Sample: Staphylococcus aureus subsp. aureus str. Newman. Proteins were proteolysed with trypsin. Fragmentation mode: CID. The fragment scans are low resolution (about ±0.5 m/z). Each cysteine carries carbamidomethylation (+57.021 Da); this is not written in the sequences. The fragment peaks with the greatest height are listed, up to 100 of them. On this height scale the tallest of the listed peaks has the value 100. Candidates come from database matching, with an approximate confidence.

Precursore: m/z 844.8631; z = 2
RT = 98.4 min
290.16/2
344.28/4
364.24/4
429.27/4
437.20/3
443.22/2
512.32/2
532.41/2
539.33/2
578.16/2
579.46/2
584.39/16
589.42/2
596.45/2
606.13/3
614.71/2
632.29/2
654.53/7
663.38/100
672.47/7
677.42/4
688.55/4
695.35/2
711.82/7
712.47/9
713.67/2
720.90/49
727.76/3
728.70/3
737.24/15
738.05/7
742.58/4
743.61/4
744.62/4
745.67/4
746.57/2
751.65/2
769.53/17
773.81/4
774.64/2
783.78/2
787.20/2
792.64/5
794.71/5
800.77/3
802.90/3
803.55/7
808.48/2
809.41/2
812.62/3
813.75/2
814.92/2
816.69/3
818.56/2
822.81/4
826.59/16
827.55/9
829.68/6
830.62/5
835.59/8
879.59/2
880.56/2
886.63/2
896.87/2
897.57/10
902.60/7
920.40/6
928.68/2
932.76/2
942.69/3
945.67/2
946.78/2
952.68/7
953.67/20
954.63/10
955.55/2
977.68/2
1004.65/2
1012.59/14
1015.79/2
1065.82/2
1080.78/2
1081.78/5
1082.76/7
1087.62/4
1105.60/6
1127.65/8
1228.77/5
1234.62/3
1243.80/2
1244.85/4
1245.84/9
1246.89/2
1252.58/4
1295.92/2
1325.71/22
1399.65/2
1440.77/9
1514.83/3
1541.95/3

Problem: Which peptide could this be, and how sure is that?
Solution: TFDPTDDQGQFFDR
Conf.: very strong, 99%

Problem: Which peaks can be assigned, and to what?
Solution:
ion	m/z
b3	364.24
b4-H2O	443.22
y4	584.39
y11++	663.38
b6	677.42
y5	712.47
y12++	720.90
y6	769.53
y7-H2O	879.59
y7	897.57
b8	920.40
y8	1012.59
b10-H2O	1087.62
b10	1105.60
y9	1127.65
b11-H2O	1234.62
b11	1252.58
y11	1325.71
b12	1399.65
y12	1440.77
b13	1514.83

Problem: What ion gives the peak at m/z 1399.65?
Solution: Ion b12 is the peak at m/z 1399.65: the first 12 residues (TFDPTDDQGQFF), charge 1+.

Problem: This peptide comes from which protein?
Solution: Peptide methionine sulfoxide reductase MsrA 2 (msrA2, P65445), residues 78 to 91.

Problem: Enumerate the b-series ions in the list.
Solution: b3, b6, b8, b10, b11, b12 and b13.

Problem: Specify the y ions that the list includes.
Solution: y4, y5, y6, y7, y8, y9, y11 and y12.